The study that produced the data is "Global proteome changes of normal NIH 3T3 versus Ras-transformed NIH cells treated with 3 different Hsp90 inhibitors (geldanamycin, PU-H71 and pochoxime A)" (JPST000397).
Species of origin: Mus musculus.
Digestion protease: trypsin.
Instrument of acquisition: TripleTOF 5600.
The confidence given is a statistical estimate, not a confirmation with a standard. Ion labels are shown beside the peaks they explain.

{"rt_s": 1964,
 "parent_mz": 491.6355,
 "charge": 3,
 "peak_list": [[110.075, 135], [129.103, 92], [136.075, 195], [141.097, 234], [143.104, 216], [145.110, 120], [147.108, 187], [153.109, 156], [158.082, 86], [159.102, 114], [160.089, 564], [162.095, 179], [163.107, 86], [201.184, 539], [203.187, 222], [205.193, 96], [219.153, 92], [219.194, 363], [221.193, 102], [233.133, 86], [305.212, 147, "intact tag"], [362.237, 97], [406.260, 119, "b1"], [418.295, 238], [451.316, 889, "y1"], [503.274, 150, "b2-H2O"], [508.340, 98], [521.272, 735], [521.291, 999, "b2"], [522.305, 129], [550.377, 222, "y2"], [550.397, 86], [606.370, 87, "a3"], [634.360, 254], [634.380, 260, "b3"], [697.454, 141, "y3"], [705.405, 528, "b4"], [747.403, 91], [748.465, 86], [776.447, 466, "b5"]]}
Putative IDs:
#1 (+304.21)-TDIAAFVK(+304.21): firm
Intensity explained: 41%
Backbone bonds with an ion: 7 of 7
Taxon: Mus musculus
Measured neutral mass: 1471.885 Da